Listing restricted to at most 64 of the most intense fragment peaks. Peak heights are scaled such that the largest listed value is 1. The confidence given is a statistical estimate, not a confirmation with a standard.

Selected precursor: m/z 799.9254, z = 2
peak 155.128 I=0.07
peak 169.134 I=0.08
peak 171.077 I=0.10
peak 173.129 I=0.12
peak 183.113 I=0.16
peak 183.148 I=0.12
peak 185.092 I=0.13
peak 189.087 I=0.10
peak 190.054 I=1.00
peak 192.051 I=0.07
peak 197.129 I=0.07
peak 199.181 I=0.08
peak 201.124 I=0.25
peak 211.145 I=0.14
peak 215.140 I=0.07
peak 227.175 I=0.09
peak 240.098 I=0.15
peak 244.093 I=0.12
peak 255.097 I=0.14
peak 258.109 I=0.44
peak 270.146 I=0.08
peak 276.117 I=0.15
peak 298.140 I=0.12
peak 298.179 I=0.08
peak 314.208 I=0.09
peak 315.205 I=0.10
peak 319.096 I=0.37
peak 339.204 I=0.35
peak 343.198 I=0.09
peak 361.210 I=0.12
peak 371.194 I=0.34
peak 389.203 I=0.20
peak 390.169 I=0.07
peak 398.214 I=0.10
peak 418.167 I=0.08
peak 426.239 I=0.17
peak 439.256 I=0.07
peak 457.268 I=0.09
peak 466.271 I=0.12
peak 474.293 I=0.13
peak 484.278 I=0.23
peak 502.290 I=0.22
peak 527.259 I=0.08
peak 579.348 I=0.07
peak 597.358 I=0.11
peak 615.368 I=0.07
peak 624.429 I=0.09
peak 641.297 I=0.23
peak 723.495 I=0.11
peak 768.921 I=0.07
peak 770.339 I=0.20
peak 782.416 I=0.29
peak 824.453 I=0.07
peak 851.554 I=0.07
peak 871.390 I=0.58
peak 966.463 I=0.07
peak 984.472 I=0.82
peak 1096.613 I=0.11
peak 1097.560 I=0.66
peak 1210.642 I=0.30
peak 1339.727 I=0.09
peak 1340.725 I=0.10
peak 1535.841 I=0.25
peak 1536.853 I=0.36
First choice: TSSLLILTENENEK(+8.01), 0.99
Modifications: a heavy SILAC label on K14 | Elemental formula: C61[13C]6H115N15[15N]2O27 | Calculated monoisotopic mass: 1597.8290 Da | Mass error: +4.5 ppm | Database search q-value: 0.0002 | From protein: Serine/threonine-protein kinase MRCK beta (CDC42BPB, Q9Y5S2) | Protein positions: 1189-1202 | Stretches of unproven order: T1-S2, N12-E13
Ions assigned:
peak 155.128 I=0.07 y1
peak 169.134 I=0.08 unknown
peak 171.077 I=0.10 b2-H2O
peak 173.129 I=0.12 SL-CO internal
peak 183.113 I=0.16 SL-H2O internal
peak 183.148 I=0.12 unknown
peak 185.092 I=0.13 unknown
peak 189.087 I=0.10 b2
peak 190.054 I=1.00 unknown
peak 192.051 I=0.07 unknown
peak 197.129 I=0.07 LT-H2O internal
peak 199.181 I=0.08 LL-CO internal
peak 201.124 I=0.25 SL internal
peak 211.145 I=0.14 unknown
peak 215.140 I=0.07 LT internal
peak 227.175 I=0.09 LL internal
peak 240.098 I=0.15 unknown
peak 244.093 I=0.12 EN internal
peak 255.097 I=0.14 unknown
peak 258.109 I=0.44 b3-H2O
peak 270.146 I=0.08 unknown
peak 276.117 I=0.15 b3
peak 298.140 I=0.12 unknown
peak 298.179 I=0.08 unknown
peak 314.208 I=0.09 SLL internal
peak 315.205 I=0.10 unknown
peak 319.096 I=0.37 unknown
peak 339.204 I=0.35 unknown
peak 343.198 I=0.09 unknown
peak 361.210 I=0.12 a4
peak 371.194 I=0.34 b4-H2O
peak 389.203 I=0.20 b4
peak 390.169 I=0.07 unknown
peak 398.214 I=0.10 y3
peak 418.167 I=0.08 unknown
peak 426.239 I=0.17 unknown
peak 439.256 I=0.07 unknown
peak 457.268 I=0.09 ILTE internal
peak 466.271 I=0.12 unknown
peak 474.293 I=0.13 a5
peak 484.278 I=0.23 b5-H2O
peak 502.290 I=0.22 b5
peak 527.259 I=0.08 y4
peak 579.348 I=0.07 unknown
peak 597.358 I=0.11 b6-H2O
peak 615.368 I=0.07 b6
peak 624.429 I=0.09 unknown
peak 641.297 I=0.23 y5
peak 723.495 I=0.11 unknown
peak 768.921 I=0.07 unknown
peak 770.339 I=0.20 y6
peak 782.416 I=0.29 unknown
peak 824.453 I=0.07 unknown
peak 851.554 I=0.07 unknown
peak 871.390 I=0.58 y7
peak 966.463 I=0.07 y8-H2O
peak 984.472 I=0.82 y8
peak 1096.613 I=0.11 unknown
peak 1097.560 I=0.66 y9
peak 1210.642 I=0.30 y10
peak 1339.727 I=0.09 unknown
peak 1340.725 I=0.10 unknown
peak 1535.841 I=0.25 unknown
peak 1536.853 I=0.36 unknown

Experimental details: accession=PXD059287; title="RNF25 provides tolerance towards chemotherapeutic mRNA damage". Sample from Homo sapiens. Experimental condition: strain: HAP1; material: cells; dose: 5 µM; time: 4 hours; extract: diGly (ubiquitin remnant) peptide enrichment. The digestion used trypsin. Fragmentation by HCD; spectra measured on Q Exactive Plus.